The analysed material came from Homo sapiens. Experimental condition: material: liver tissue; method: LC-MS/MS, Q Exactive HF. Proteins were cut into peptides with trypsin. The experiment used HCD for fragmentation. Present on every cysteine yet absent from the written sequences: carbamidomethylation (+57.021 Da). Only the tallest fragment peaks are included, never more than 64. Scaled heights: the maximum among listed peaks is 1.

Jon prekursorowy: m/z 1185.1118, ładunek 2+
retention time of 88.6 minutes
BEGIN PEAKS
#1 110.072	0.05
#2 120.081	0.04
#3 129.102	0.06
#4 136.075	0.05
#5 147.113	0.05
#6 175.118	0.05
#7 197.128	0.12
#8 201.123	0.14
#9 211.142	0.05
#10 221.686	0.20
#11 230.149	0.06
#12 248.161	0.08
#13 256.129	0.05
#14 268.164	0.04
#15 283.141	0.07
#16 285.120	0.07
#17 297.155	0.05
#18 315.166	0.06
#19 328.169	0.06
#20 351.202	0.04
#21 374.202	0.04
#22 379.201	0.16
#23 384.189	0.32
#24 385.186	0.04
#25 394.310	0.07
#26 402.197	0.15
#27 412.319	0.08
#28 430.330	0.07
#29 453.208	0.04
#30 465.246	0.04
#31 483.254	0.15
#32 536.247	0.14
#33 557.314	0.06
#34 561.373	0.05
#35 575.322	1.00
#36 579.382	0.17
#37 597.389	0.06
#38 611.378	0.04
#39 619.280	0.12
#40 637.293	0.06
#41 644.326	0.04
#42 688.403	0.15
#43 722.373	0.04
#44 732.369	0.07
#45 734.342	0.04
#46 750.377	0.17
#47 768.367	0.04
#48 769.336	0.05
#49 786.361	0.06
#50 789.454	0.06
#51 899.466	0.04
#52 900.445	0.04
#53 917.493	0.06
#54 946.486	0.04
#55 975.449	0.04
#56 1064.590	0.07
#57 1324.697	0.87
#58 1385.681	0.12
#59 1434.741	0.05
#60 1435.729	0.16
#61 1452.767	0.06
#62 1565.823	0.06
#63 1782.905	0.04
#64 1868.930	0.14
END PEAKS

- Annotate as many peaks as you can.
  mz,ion
147.113,y_1
248.161,y_2
379.201,y_3
575.322,y_5
688.403,y_6
789.454,y_7
1064.590,y_9
1324.697,y_11
1452.767,y_12
1565.823,y_13
1868.930,y_16
201.123,b_2
315.166,b_3
402.197,b_4
129.102,y_1-H2O
230.149,y_2-H2O
557.314,y_5-H2O
1434.741,y_12-H2O
1435.729,y_12-NH3
297.155,b_3-H2O
384.189,b_4-H2O
483.254,b_5-H2O
786.361,b_8-H2O
374.202,a_4
197.128,internal-PV
211.142,internal-LP
328.169,internal-PVM
536.247,internal-QPYF
637.293,internal-PYFQT
750.377,internal-PYFQTL
120.081,immonium F
136.075,immonium Y

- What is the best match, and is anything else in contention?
  1. VTNSVSSELQPYFQTLPVMTK (confidence 99%)

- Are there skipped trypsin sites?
  The peptide contains none.

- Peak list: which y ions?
  y1, y2, y3, y5, y6, y7, y9, y11, y12, y13 and y16.